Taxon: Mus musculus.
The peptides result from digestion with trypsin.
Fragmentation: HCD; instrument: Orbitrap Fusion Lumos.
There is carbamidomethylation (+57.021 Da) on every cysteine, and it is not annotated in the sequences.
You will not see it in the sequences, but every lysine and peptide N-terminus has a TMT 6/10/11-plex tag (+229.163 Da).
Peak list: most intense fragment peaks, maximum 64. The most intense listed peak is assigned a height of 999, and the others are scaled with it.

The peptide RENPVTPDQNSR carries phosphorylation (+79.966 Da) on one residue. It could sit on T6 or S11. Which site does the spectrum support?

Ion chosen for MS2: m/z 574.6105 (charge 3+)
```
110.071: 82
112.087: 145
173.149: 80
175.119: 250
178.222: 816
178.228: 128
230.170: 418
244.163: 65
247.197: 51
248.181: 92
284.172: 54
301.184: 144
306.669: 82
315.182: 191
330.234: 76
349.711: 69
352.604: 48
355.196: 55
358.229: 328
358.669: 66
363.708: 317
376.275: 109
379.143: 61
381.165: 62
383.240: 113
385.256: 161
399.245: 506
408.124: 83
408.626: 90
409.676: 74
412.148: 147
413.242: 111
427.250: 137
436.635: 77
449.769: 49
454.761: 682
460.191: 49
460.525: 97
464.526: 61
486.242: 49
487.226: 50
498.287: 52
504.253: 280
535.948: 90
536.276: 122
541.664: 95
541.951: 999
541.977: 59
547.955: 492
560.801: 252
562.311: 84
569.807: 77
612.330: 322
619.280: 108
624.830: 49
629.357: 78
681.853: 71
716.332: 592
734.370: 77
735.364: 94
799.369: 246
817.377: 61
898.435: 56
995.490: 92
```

The signal assigned to y(4) at 504.253, y(5) at 619.280 and y(6) at 716.332 is compatible with T6 and not with S11. RENPVT[Phospho]PDQNSR, with T6 as the site.

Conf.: 0.99
Matched peaks: 175.12 [y(1)], 504.25 [y(4)], 619.28 [y(5)], 716.33 [y(6)], 358.67 [y(6)^2], 629.36 [b(3)], 315.18 [b(3)^2], 363.71 [b(4)^2], 413.24 [b(5)^2], 486.24 [y(4)-H2O], 487.23 [y(4)-NH3], 799.37 [y(7)-H3PO4], 898.44 [y(8)-H3PO4], 995.49 [y(9)-H3PO4], 498.29 [b(2)-NH3], 612.33 [b(3)-NH3], 306.67 [b(3)-NH3^2], 355.20 [b(4)-NH3^2], 454.76 [b(6)-H3PO4^2], 560.80 [b(8)-H3PO4^2], 624.83 [b(9)-H3PO4^2], 681.85 [b(10)-H3PO4^2], 541.95 [parent-H3PO4^3], 112.09 [R-NH3 immonium], 230.17 [cleaved tag]